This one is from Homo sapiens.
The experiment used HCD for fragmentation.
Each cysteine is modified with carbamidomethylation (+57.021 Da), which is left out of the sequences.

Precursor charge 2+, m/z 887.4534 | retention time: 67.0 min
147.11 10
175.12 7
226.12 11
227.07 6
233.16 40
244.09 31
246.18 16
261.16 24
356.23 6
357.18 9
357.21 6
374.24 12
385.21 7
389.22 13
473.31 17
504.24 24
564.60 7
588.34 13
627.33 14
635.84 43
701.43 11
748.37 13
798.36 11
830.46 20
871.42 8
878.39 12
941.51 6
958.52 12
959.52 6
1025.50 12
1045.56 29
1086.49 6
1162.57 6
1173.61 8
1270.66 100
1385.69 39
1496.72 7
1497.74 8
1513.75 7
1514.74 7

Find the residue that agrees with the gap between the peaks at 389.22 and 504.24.
That is a gap of 115.02, so it matches aspartate (D) (residue mass 115.03).

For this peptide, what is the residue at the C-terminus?
K (lysine).

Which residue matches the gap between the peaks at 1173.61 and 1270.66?
With a residue mass of 97.05, proline (P) matches the gap of 97.05.

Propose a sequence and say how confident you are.
FLQDPQSQELDVQVK
How sure: almost certain, 99%

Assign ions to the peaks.
1270.66: y11, 635.84: y11 2+, 233.16: a2, 1385.69: y12, 244.09: int(QD), 1045.56: y9, 261.16: b2, 504.24: b4, 830.46: y7, 473.31: y4, 246.18: y2, 588.34: y5, 389.22: b3, 748.37: y13-H2O 2+, 374.24: y3, 958.52: y8, 226.12: int(PQ), 147.11: y1, 357.18: int(LQD), 1173.61: y10, 1514.74: y13 iso1, 1496.72: y13-NH3, 1513.75: y13, 356.23: y3-H2O, 357.21: y3-NH3

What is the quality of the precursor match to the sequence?
Theoretical m/z = 887.4545, thus error = -1.3 ppm.

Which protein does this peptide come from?
Extended synaptotagmin-1 (ESYT1, Q9BSJ8), residues 532 to 546.